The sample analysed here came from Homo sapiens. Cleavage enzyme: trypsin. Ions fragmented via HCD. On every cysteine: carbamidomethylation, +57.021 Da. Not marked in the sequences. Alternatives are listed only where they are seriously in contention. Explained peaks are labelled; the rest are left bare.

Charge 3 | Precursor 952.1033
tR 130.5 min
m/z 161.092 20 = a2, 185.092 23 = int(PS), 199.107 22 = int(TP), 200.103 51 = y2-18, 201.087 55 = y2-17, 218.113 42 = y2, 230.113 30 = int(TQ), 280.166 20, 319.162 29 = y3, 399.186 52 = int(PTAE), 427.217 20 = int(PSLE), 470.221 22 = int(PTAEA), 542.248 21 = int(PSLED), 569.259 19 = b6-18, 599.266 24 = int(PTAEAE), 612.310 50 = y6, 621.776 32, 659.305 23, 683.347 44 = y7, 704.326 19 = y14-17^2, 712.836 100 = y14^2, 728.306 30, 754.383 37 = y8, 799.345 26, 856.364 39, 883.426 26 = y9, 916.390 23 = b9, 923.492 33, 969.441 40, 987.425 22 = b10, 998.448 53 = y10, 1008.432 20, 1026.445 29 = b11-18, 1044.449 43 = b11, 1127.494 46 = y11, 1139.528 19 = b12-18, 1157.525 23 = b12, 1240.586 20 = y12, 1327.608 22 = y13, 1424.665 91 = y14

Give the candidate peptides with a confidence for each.
1) STPTAEAEEAGIGDTPSLEDEAAGHVTQA (confidence 99%)

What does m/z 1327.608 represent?
The ion y13 accounts for m/z 1327.608: the last 13 residues (SLEDEAAGHVTQA), charge 1+.

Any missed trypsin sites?
None.

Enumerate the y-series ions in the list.
y2, y3, y6, y7, y8, y9, y10, y11, y12, y13 and y14.